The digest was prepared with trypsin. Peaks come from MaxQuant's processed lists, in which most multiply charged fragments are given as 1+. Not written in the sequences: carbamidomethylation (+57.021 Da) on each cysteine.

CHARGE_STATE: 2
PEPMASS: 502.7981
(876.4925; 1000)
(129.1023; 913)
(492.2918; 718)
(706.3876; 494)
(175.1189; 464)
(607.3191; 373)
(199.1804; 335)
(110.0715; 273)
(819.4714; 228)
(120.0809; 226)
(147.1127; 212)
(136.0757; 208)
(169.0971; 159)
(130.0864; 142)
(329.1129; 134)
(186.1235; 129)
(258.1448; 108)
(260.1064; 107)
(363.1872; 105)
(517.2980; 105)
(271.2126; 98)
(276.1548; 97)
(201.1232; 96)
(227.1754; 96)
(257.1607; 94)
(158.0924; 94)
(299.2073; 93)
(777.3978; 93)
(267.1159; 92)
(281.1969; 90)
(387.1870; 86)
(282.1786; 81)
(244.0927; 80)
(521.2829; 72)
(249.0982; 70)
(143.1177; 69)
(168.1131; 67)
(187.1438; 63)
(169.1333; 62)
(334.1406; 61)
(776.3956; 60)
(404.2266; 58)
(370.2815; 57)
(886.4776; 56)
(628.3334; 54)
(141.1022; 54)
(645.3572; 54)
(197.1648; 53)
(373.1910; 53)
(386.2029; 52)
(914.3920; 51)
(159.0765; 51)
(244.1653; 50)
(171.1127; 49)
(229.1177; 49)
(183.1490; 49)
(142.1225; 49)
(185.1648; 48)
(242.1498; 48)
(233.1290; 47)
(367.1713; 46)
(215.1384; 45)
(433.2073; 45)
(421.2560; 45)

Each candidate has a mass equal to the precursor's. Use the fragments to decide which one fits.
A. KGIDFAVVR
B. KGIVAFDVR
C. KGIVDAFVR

It is C, KGIVDAFVR.

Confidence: 99%
Assignments:
120.0809,Imm-F
143.1177,int. GI-CO
158.0924,y1-NH3
168.1131,b2-H2O
169.0971,b2-NH3
171.1127,int. GI
175.1189,y1
186.1235,b2
257.1607,y2-NH3
271.2126,a3
281.1969,b3-H2O
282.1786,b3-NH3
299.2073,b3
334.1406,int. DAF
404.2266,y3-NH3
421.2560,y3
433.2073,int. VDAF
492.2918,y4
607.3191,y5
706.3876,y6
819.4714,y7
876.4925,y8